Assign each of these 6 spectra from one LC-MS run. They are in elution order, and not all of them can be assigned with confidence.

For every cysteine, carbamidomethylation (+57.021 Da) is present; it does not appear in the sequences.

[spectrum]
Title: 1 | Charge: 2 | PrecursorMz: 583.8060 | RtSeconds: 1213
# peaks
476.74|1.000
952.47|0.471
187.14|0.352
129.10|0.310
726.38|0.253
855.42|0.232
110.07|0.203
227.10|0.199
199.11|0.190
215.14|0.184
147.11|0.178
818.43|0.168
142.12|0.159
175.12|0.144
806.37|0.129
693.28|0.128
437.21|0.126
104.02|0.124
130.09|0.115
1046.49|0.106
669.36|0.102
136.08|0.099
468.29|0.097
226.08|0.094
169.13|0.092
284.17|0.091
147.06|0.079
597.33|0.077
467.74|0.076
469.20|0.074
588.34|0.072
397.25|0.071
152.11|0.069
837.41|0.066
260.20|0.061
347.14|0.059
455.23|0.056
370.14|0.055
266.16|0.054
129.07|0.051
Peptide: LTPEEEAHLK
Confidence in the match: secure, 99%
Peak identities:
y1	147.11
y2	260.20
y3	397.25
y4	468.29
y5	597.33
y6	726.38
y7	855.42
y8	952.47
y8(2+)	476.74
b2	215.14
y1-H2O	129.10
y1-NH3	130.09
y7-H2O	837.41
y8-H2O(2+)	467.74
a2	187.14
int TP	199.11
int PE	227.10
int PEEEAH	693.28
imm(H)	110.07

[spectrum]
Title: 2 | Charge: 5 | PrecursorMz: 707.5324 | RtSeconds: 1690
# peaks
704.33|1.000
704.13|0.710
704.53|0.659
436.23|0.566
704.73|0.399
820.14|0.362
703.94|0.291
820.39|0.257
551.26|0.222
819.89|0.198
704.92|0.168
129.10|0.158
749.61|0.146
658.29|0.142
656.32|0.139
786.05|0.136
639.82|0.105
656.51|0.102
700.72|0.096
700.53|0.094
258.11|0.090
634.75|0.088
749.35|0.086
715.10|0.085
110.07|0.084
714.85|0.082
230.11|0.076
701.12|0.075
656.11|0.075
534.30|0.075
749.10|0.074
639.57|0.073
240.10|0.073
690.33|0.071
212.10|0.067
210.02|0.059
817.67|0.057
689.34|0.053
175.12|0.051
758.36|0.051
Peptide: QEPWHGEN[Deamidated]AKGESGQSTNREQDLLSHEQKGR
Confidence in the match: outside chance, 15%
Other possibilities: QEPWHGENAKGESGQSTN[Deamidated]REQDLLSHEQKGR (outside chance, 15%); QEPWHGENAKGESGQSTNREQ[Deamidated]DLLSHEQKGR (outside chance, 10%); QEPWHGENAKGESGQ[Deamidated]STNREQDLLSHEQKGR (outside chance, 10%)
The peaks do not settle the modification site.
Peak identities under the best match:
y1	175.12
y9(2+)	534.30
y21(3+)	786.05
y29(5+)	656.11
b2	258.11
b2-H2O	240.10
a2	230.11
parent-H2O(5+)	703.94
parent-NH3(5+)	704.13
imm(H)	110.07
parent-NH3(5+) isotope	704.33
parent-NH3(5+) 2nd isotope	704.53
parent-NH3(5+) 3rd isotope	704.73

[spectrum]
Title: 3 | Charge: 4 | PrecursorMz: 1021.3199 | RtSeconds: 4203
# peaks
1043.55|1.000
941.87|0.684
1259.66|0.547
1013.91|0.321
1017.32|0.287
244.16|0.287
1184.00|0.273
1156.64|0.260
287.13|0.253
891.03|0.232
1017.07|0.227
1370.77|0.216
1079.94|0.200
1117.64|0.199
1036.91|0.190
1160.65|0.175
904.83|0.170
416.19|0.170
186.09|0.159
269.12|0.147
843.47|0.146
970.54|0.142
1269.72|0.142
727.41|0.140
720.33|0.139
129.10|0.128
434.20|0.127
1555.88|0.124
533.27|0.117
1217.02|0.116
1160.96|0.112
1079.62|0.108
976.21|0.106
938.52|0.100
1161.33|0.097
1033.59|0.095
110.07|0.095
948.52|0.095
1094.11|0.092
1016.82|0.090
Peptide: ANTFVAELKGLDPARVNVPVIGGHAGKTIIPLISQCTPK
Confidence in the match: probable, 90%
Peak identities:
y2	244.16
y6	720.33
y9	1043.55
y10	1156.64
y11	1269.72
y12	1370.77
y14	1555.88
y21(2+)	1094.11
y27(3+)	941.87
y30(3+)	1036.91
y31(3+)	1079.62
y34(3+)	1184.00
y35(3+)	1217.02
b2	186.09
b3	287.13
b4	434.20
b5	533.27
b12	1259.66
b18(2+)	948.52
b27(3+)	904.83
b28(3+)	938.52
b29(3+)	976.21
b30(3+)	1013.91
y1-H2O	129.10
b3-H2O	269.12
b4-H2O	416.19
parent-H2O(4+)	1016.82
parent-NH3(4+)	1017.07
imm(H)	110.07
parent-NH3(4+) isotope	1017.32

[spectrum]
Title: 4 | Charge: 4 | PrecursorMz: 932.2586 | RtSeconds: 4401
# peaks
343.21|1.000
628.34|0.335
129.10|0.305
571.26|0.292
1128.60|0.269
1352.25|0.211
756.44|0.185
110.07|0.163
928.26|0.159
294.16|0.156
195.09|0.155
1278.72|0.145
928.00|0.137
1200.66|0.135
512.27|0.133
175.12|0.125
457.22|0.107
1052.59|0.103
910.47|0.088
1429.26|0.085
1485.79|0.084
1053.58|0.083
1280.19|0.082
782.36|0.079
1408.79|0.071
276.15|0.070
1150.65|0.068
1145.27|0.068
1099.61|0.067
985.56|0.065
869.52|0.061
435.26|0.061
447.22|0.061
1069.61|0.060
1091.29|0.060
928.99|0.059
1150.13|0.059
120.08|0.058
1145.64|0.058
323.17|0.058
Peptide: HGVYNPNKIFGVTTLDIVRANTFVAELKGLDPAR
Confidence in the match: secure, 99%
Peak identities:
y1	175.12
y3	343.21
y6	628.34
y7	756.44
y8	869.52
y8(2+)	435.26
y10	1069.61
y18(2+)	985.56
y20(2+)	1099.61
y21(2+)	1150.13
y22(2+)	1200.66
y24(2+)	1278.72
y25(2+)	1352.25
y26(2+)	1408.79
y29(3+)	1052.59
b2	195.09
b3	294.16
b4	457.22
b5	571.26
b7	782.36
b8	910.47
b9(2+)	512.27
b26(2+)	1429.26
b27(2+)	1485.79
b31(3+)	1128.60
y11-H2O	1150.65
b3-H2O	276.15
b8-NH3(2+)	447.22
parent-NH3(4+)	928.00
imm(H)	110.07
imm(F)	120.08
parent-NH3(4+) isotope	928.26

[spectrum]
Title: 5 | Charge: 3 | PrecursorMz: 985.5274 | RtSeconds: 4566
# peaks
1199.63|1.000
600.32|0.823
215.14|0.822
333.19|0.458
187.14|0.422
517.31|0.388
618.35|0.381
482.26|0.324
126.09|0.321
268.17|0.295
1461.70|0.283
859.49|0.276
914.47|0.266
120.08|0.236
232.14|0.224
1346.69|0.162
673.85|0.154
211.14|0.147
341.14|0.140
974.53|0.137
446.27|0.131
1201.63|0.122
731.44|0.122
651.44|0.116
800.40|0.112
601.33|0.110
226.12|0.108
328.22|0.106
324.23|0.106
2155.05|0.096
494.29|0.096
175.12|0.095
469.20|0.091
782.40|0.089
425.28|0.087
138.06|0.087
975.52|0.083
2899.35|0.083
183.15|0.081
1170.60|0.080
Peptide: TIIPLISQCTPK[Acetyl]VDFPQDQLTALTGR
Confidence in the match: secure, 99%
Peak identities:
y1	175.12
y2	232.14
y3	333.19
y4	446.27
y5	517.31
y6	618.35
y7	731.44
y8	859.49
y9	974.53
y11	1199.63
y11(2+)	600.32
y12	1346.69
y12(2+)	673.85
y16(2+)	914.47
b2	215.14
b3	328.22
b4	425.28
b6	651.44
y6-NH3	601.33
a2	187.14
int IP-CO	183.15
int IP	211.14
int PQ	226.12
int PK[Acetyl]	268.17
int IIP	324.23
int PQD	341.14
int PQDQ	469.20
int PK[Acetyl]VD	482.26
imm(F)	120.08
imm(K(ac)-NH3)	126.09

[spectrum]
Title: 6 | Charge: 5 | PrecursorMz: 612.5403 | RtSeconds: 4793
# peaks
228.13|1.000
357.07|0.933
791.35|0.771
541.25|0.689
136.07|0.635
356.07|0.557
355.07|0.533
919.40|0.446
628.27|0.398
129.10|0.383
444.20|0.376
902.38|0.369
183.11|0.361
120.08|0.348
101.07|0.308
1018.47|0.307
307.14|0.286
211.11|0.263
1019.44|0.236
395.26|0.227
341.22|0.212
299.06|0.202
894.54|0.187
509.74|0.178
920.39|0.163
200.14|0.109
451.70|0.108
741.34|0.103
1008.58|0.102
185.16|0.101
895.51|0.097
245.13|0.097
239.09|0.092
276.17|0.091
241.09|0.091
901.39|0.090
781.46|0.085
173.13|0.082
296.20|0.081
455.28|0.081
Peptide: LNLVQRNVAIFKLMISSIVQYSPHCK
Confidence in the match: probable, 90%
Peak identities:
y2	307.14
y3	444.20
y4	541.25
y6	791.35
y7	919.40
y8	1018.47
y8(2+)	509.74
b2	228.13
b3	341.22
b9	1008.58
y1-H2O	129.10
y7-H2O	901.39
y7-NH3	902.38
y7-NH3(2+)	451.70
b2-NH3	211.11
a2	200.14
int LM	245.13
int FK	276.17
imm(Q)	101.07
imm(F)	120.08
imm(Y)	136.07

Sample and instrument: The sample was sourced from Homo sapiens. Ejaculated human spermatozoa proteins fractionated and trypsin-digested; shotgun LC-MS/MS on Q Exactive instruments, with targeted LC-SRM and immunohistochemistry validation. Sample conditions: material: ejaculated spermatozoa. Proteins were proteolysed with trypsin. Dissociation method: HCD.